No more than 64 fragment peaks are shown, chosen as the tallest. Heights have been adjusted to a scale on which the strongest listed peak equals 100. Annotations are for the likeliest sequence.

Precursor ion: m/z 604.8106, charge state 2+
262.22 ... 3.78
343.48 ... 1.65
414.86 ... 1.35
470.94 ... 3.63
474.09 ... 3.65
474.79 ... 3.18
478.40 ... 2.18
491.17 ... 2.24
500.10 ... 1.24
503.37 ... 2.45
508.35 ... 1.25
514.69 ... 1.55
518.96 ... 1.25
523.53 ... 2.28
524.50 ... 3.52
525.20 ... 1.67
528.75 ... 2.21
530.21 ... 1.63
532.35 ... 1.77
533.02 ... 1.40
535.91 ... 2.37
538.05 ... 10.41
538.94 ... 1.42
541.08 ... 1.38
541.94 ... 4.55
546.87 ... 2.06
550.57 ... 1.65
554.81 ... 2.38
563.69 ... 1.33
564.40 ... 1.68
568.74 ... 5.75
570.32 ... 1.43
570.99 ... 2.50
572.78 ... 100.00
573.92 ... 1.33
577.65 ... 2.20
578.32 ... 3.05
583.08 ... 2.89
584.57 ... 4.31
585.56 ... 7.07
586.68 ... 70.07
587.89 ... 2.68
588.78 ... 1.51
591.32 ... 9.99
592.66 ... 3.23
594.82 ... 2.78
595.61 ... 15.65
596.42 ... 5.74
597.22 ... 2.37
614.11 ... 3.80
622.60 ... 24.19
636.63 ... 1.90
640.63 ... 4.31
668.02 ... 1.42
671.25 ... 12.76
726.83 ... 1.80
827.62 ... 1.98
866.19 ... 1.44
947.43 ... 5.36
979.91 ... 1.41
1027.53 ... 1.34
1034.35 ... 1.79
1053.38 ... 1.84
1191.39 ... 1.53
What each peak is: -
Best hit: no confident match
Precursor neutral mass: 1207.607 Da

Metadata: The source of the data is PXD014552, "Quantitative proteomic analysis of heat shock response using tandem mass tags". This one is from Saccharomyces cerevisiae. Sample details: run type: fraction series; method: TMT 2-plex, multinotch SPS-MS3, Orbitrap Fusion; fraction: fraction 12. Fragment masses are of low resolution, good to about 0.5 m/z.